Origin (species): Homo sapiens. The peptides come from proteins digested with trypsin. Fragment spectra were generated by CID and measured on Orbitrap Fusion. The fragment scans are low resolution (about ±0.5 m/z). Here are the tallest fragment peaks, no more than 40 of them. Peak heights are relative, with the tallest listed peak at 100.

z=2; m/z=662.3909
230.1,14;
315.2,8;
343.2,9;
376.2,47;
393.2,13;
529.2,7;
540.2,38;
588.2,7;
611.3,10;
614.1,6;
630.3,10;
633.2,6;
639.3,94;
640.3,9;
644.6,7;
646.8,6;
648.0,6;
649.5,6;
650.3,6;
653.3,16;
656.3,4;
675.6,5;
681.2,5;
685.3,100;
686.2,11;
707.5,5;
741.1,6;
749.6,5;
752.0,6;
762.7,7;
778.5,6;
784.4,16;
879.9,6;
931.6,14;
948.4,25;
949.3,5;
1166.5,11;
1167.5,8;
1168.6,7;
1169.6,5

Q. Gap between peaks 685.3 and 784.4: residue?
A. The spacing of 99.1 matches valine (V), whose residue mass is 99.1.

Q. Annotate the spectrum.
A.
y4 685.3
b3 639.3
y1 376.2
b2 540.2
b6 948.4
y5 784.4
parent-H2O^2 653.3
y6 931.6
b1 393.2
y4 isotope 686.2
a3 611.3
y4^2 343.2
b3 isotope 640.3
y3 588.2
b6 isotope 949.3

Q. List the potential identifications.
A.
1. [TMT6plex]-YFVPPDK[TMT6plex] (secure)

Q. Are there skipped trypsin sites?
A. None were missed.

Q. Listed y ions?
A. y1, y3, y4, y5 and y6.